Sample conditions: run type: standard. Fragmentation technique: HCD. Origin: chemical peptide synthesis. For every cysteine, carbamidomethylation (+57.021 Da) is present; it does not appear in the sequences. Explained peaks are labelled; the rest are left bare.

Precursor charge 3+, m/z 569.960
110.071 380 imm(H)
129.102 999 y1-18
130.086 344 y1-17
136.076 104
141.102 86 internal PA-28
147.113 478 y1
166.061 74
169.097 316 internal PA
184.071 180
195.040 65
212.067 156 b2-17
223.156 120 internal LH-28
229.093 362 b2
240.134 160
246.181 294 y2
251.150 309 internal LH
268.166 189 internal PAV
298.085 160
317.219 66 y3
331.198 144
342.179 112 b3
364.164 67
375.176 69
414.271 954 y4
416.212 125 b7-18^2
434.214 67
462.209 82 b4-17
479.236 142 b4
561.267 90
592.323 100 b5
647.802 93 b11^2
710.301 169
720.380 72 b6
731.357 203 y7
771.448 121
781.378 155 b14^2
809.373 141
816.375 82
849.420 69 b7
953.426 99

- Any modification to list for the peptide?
  No modification to report.

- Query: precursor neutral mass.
  Using (m/z − 1.00728) × 3, the mass is 1706.858 Da.

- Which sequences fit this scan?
  NNLHLQEKSDDPAVK - 99%

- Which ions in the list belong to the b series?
  b2, b3, b4, b5, b6, b7, b11 and b14.